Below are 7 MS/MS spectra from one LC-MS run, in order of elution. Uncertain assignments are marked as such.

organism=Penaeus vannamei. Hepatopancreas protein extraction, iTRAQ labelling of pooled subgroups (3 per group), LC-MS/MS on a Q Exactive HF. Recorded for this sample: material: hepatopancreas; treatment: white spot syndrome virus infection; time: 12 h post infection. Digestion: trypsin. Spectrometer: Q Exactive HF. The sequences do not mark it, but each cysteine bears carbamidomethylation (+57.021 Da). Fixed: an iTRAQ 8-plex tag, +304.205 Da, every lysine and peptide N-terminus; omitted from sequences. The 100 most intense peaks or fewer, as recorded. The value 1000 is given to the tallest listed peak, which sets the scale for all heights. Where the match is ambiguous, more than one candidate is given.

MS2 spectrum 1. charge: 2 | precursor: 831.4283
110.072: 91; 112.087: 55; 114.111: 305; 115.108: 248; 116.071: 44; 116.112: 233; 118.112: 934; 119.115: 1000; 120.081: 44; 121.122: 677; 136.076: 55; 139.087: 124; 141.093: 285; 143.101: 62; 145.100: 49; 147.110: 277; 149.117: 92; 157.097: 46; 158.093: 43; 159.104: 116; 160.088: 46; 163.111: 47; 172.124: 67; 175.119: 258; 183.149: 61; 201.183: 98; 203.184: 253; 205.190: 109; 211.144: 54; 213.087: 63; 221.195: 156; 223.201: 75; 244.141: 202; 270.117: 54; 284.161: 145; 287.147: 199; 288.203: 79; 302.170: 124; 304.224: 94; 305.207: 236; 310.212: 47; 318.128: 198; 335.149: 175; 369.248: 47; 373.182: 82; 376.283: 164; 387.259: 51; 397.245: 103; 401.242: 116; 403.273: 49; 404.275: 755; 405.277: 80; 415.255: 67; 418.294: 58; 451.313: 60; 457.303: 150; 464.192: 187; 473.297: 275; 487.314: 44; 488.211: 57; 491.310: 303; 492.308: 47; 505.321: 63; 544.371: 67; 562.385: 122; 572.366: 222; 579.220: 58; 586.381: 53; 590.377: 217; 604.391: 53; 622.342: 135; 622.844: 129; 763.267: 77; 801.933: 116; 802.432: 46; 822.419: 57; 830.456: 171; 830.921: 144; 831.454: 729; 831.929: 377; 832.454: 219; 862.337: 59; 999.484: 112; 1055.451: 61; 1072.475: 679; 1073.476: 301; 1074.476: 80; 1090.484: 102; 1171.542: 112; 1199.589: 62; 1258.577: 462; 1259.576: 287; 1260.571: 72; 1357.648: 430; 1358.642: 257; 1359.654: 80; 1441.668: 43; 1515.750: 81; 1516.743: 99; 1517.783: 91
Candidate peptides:
  VSVPIVS(-18.01)DDECR [0.60]
  VSVPIVSD(-18.01)DECR [0.30]
These differ only in where the modification sits.
Identified fragments (best match): {"119.12": "reporter ion", "118.11": "reporter ion", "404.28": "b1", "1072.48": "y9", "121.12": "reporter ion", "1258.58": "y11", "114.11": "reporter ion", "491.31": "b2", "1073.48": "y9 iso1", "1259.58": "y11 iso1", "473.30": "b2-H2O", "175.12": "y1", "115.11": "reporter ion", "116.11": "reporter ion", "572.37": "b3-H2O", "590.38": "b3", "318.13": "y2-NH3", "464.19": "y3", "335.15": "y2", "376.28": "a1", "284.16": "int(SVP)", "562.39": "a3", "1171.54": "y10", "397.25": "int(SVPI)", "1074.48": "y9 iso2", "405.28": "b1 iso1", "763.27": "y6", "1260.57": "y11 iso2", "1055.45": "y9-NH3", "183.15": "int(PI-CO)", "862.34": "y7", "579.22": "y4", "488.21": "y8 2+", "822.42": "p-H2O 2+", "112.09": "imm(R-NH3)", "211.14": "int(PI)", "310.21": "int(VPI)", "158.09": "y1-NH3"}

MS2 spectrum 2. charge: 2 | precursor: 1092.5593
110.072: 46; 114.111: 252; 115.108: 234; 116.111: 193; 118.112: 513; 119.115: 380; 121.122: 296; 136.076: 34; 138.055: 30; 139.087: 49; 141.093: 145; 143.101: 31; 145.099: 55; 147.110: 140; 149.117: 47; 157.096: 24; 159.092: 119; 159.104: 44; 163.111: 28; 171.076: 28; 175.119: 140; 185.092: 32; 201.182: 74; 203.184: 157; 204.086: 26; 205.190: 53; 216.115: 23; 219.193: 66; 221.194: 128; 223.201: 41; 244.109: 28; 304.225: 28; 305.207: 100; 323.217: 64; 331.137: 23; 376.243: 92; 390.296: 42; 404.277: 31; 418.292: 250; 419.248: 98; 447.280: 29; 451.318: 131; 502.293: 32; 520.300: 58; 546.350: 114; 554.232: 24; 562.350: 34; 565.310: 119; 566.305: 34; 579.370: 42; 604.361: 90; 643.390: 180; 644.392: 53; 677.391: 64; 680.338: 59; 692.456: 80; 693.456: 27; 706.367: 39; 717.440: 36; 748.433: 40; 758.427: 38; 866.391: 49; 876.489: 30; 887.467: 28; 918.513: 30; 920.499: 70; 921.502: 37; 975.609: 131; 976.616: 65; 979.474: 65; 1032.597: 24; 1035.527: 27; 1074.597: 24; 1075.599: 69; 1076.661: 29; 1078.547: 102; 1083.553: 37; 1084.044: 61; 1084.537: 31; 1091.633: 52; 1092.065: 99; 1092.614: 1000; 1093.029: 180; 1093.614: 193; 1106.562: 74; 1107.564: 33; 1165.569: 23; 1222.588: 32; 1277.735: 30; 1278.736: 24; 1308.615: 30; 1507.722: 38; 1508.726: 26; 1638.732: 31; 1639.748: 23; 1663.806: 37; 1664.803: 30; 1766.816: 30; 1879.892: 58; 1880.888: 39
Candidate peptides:
  LQMAQSDAN(+0.98)QINNLYR [0.55]
  LQMAQSDANQIN(+0.98)NLYR [0.45]
These differ only in where the modification sits.
Identified fragments (best match): {"118.11": "reporter ion", "119.12": "reporter ion", "121.12": "reporter ion", "114.11": "reporter ion", "418.29": "b1", "115.11": "reporter ion", "116.11": "reporter ion", "175.12": "y1", "565.31": "y4", "546.35": "b2", "1078.55": "b7", "1106.56": "y9", "920.50": "y7", "677.39": "b3", "1084.04": "p-NH3 2+", "390.30": "a1", "748.43": "b4", "1507.72": "y13", "921.50": "y7 iso1", "1083.55": "p-H2O 2+", "136.08": "imm(Y)", "1107.56": "y9 iso1", "1638.73": "y14", "1084.54": "p-NH3 2+ iso1", "876.49": "b5", "1766.82": "y15", "1308.62": "y11", "1035.53": "y8", "1508.73": "y13 iso1", "1639.75": "y14 iso1"}

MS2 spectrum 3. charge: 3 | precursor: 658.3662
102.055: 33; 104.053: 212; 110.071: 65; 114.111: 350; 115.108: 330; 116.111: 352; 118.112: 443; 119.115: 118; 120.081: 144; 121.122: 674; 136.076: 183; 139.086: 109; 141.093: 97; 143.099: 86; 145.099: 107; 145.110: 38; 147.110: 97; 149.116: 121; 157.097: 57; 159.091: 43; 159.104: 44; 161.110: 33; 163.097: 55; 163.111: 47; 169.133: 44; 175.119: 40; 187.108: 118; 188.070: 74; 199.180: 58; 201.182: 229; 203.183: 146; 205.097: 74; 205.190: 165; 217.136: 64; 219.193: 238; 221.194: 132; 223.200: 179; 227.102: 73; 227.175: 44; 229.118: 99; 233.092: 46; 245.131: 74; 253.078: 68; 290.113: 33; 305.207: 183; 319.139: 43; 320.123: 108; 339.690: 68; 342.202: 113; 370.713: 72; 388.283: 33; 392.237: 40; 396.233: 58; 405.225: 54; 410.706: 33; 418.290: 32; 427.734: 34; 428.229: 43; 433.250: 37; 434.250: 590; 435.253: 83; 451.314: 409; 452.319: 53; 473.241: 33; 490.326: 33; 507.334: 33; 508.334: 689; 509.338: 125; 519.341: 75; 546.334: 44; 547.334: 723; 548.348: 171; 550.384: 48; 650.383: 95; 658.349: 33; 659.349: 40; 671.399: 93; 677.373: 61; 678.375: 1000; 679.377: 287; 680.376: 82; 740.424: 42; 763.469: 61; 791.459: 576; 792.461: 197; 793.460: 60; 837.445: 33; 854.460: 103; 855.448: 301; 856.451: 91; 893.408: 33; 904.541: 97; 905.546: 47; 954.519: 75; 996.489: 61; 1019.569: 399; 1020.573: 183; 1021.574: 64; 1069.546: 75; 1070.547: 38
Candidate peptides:
  EIMLLDVN(-17.03)SYGK [0.75]
  other [0.25]
Identified fragments: {"678.38": "b3", "547.33": "b2", "508.33": "y2", "121.12": "reporter ion", "434.25": "b1", "791.46": "b4", "118.11": "reporter ion", "451.31": "y1", "1019.57": "b6", "116.11": "reporter ion", "114.11": "reporter ion", "115.11": "reporter ion", "855.45": "y5", "679.38": "b3 iso1", "104.05": "imm(M)", "792.46": "b4 iso1", "1020.57": "b6 iso1", "136.08": "imm(Y)", "509.34": "y2 iso1", "119.12": "reporter ion", "342.20": "int(LLD)", "229.12": "int(LD)", "904.54": "b5", "650.38": "a3", "671.40": "y3", "856.45": "y5 iso1", "435.25": "b1 iso1", "680.38": "b3 iso2", "954.52": "y6", "1069.55": "y7", "519.34": "a2", "245.13": "int(IM)", "370.71": "y4-H2O 2+", "1021.57": "b6 iso2", "217.14": "int(IM-CO)", "763.47": "a4", "793.46": "b4 iso2", "199.18": "int(LL-CO)", "452.32": "y1 iso1", "905.55": "b5 iso1", "227.18": "int(LL)", "428.23": "y5 2+", "740.42": "y4-H2O", "1070.55": "y7 iso1", "490.33": "y2-H2O", "473.24": "int(MLLD)", "837.45": "y5-H2O", "102.06": "imm(E)"}

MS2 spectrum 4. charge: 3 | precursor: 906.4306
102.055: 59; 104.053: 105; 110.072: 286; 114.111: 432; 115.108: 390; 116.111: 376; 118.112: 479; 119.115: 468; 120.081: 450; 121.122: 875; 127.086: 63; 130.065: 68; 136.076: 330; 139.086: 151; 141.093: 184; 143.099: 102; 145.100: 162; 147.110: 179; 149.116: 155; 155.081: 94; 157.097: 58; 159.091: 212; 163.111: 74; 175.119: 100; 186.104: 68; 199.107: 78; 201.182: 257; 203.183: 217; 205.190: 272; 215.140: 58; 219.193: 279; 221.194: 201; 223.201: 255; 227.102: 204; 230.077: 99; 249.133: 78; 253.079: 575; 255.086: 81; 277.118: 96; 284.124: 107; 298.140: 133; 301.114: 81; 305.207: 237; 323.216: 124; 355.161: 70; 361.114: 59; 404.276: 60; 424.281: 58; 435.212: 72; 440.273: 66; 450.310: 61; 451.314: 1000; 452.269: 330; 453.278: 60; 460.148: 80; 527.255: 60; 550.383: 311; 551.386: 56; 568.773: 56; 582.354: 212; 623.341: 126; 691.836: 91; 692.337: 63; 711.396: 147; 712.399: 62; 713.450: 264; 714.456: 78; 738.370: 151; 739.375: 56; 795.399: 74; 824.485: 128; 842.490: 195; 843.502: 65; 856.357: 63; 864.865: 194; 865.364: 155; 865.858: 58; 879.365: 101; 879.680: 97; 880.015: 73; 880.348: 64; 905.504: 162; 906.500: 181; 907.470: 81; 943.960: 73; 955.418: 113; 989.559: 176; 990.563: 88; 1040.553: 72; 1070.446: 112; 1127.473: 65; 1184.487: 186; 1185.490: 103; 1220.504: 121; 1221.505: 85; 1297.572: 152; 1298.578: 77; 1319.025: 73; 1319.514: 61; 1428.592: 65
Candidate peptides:
  FGNN(+0.98)GCN(+0.98)GGLMDNAFEYVK [0.98]
Molecular formula: C104[13C]14H177N29[15N]2O38S2; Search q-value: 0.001; From protein: Cathepsin L (C7M84_020038, A0A423SD78)
Identified fragments: {"451.31": "y1", "121.12": "reporter ion", "118.11": "reporter ion", "119.12": "reporter ion", "114.11": "reporter ion", "115.11": "reporter ion", "116.11": "reporter ion", "136.08": "imm(Y)", "550.38": "y2", "713.45": "y3", "842.49": "y4", "1184.49": "b9", "989.56": "y5", "1297.57": "b10", "738.37": "b4", "824.49": "y4-H2O", "623.34": "b3", "955.42": "b6", "1070.45": "b7", "104.05": "imm(M)", "1185.49": "b9 iso1", "230.08": "int(N(+0.98)GG)", "990.56": "y5 iso1", "301.11": "int(DNA)", "714.46": "y3 iso1", "1298.58": "b10 iso1", "795.40": "b5", "1127.47": "b8", "1428.59": "b11", "102.06": "imm(E)", "361.11": "int(MDN)", "424.28": "a1", "551.39": "y2 iso1", "739.38": "b4 iso1"}

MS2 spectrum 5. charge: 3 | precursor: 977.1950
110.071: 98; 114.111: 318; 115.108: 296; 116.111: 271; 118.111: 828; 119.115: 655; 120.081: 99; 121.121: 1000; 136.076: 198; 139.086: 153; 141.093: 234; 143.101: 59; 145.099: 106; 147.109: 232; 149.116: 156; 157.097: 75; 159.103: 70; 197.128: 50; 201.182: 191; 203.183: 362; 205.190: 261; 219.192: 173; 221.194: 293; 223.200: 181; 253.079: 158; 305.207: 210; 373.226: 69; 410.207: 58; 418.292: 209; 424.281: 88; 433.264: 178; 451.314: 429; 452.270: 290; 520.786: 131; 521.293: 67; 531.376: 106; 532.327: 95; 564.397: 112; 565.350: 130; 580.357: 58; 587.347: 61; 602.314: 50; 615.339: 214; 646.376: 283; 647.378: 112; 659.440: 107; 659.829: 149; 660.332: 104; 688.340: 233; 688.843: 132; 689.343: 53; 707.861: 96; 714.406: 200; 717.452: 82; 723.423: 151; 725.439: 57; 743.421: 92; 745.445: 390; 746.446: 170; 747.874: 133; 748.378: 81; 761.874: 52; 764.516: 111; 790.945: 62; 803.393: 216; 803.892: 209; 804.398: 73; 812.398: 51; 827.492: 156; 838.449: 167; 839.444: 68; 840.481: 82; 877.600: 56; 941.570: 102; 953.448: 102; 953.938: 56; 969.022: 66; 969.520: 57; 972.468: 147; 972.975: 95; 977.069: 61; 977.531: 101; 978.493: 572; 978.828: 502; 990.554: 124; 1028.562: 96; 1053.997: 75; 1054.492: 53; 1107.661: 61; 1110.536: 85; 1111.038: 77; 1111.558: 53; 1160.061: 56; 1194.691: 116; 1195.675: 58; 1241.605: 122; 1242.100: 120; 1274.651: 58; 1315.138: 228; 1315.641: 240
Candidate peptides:
  IIQHEDYN(+0.98)GFTISNDISLLK [0.50]
  IIQHEDYN(+0.98)GFTLSNDISLLK [0.50]
I/L variants: identical fragment masses.
Identified fragments (best match): {"121.12": "reporter ion", "118.11": "reporter ion", "119.12": "reporter ion", "451.31": "y1", "114.11": "reporter ion", "115.11": "reporter ion", "116.11": "reporter ion", "688.34": "b9 2+", "803.39": "b11-H2O 2+", "418.29": "b1", "803.89": "b11-H2O 2+ iso1", "136.08": "imm(Y)", "659.83": "b8 2+", "688.84": "b9 2+ iso1", "520.79": "b6 2+", "564.40": "y2", "764.52": "y4", "659.44": "b3", "531.38": "b2", "660.33": "b8 2+ iso1", "110.07": "imm(H)", "804.40": "b11-H2O 2+ iso2", "877.60": "y5", "689.34": "b9 2+ iso2", "761.87": "b10 2+", "812.40": "b11 2+", "602.31": "b7 2+"}

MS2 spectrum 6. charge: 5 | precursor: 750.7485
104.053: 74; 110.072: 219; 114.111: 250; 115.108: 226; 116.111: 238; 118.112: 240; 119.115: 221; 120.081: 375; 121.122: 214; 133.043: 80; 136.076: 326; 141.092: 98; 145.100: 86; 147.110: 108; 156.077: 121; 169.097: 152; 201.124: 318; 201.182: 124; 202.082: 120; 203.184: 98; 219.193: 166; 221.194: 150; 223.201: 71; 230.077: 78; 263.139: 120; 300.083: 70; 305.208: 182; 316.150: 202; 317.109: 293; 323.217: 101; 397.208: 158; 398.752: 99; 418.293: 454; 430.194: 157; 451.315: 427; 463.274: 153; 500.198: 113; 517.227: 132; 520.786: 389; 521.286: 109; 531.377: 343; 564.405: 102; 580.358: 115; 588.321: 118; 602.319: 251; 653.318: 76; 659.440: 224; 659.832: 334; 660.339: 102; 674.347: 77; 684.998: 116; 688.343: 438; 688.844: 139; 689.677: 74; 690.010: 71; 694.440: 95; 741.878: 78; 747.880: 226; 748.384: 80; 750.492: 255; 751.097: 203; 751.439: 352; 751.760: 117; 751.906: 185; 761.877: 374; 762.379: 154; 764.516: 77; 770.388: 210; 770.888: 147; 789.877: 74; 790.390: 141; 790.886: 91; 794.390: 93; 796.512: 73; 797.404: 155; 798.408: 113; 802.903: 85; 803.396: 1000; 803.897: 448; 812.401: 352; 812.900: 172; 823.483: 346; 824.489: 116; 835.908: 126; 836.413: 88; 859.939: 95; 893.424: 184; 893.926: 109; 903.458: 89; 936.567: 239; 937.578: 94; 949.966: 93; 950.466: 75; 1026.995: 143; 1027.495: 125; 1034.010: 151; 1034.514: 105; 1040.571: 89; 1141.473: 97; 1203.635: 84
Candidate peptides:
  STCN(+0.98)GDSGGPLNLN(+0.98)GMTYGITSFGSSAGCEK [0.70]
  STCN(+0.98)GDSGGPLN(+0.98)LNGMTYGITSFGSSAGCEK [0.10]
  STCN(+0.98)GDSGGPLNLNGMTYGITSFGSSAGCEK at M+1 [0.05]
Identified fragments (best match): {"451.32": "y1", "136.08": "imm(Y)", "114.11": "reporter ion", "118.11": "reporter ion", "116.11": "reporter ion", "115.11": "reporter ion", "119.12": "reporter ion", "121.12": "reporter ion", "797.40": "y4", "580.36": "y2", "798.41": "y4 iso1", "1141.47": "b9", "794.39": "y13-NH3 2+", "802.90": "y13 2+", "133.04": "imm(C(cam))", "653.32": "b3", "104.05": "imm(M)"}

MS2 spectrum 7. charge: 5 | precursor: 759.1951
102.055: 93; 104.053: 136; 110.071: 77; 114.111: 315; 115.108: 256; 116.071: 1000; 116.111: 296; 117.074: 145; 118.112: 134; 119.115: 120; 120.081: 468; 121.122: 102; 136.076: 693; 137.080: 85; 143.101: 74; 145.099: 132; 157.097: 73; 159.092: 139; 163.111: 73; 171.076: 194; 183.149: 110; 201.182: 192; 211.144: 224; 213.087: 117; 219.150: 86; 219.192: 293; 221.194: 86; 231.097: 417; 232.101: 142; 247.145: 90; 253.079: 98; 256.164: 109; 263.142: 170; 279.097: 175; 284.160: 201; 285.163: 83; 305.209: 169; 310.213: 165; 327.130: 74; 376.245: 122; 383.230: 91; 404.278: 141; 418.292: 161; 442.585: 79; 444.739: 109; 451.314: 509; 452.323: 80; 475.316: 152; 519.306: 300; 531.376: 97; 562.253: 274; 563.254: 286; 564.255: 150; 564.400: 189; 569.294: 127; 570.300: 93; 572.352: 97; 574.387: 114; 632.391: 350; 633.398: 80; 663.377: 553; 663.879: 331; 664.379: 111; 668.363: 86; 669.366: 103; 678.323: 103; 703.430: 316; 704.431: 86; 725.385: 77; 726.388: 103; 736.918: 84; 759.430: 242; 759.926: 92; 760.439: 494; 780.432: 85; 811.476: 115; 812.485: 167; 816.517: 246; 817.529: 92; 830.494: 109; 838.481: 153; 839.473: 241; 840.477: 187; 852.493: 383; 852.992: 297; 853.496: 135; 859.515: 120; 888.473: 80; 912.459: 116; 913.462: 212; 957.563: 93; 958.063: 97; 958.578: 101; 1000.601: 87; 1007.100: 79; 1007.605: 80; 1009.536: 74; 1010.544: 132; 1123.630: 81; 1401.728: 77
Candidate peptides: unidentified